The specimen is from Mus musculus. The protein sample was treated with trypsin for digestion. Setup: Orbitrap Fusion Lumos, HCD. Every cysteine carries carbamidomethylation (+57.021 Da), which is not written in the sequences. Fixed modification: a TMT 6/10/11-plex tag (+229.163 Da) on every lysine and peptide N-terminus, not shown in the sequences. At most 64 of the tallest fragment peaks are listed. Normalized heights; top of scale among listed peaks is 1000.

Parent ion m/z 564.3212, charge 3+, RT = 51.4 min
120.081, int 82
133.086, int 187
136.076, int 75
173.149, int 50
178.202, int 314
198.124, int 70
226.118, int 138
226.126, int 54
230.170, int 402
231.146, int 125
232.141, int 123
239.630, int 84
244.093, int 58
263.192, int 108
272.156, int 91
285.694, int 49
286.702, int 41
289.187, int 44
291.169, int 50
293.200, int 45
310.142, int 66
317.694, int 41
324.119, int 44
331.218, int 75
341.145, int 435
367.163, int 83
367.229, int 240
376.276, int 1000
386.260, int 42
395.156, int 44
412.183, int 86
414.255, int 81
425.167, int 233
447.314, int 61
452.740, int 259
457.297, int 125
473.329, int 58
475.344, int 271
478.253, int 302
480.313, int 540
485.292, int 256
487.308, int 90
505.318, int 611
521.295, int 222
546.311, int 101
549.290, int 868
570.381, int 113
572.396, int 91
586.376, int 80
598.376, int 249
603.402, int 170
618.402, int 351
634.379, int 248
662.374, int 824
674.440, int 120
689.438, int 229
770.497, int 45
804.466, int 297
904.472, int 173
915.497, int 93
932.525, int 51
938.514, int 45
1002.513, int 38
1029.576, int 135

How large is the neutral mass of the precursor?
The value is 1689.942 Da, the product of (m/z − 1.00728) and 3.

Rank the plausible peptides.
TM(ox)AIPQDALEK, very high, 99%

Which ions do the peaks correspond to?
198.124  int PQ-28
226.118  int PQ
230.170  tag ion
244.093  int QD
331.218  b_1
341.145  int PQD
376.276  y_1
412.183  int PQDA
414.255  b_2-64
478.253  b_2
485.292  b_3-64
487.308  y_2-18
505.318  y_2
521.295  a_3
549.290  b_3
598.376  b_4-64
618.402  y_3
634.379  a_4
662.374  b_4
689.438  y_4
804.466  y_5
915.497  y_6-17
932.525  y_6
938.514  b_7-64
1002.513  b_7
1029.576  y_7

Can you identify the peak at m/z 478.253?
m/z 478.253 is assigned as b_2, that is, the first 2 residues (TM), charge 1+.

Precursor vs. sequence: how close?
Using the theoretical m/z of 564.3198, one obtains an error of +2.4 ppm.

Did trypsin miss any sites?
No missed cleavages.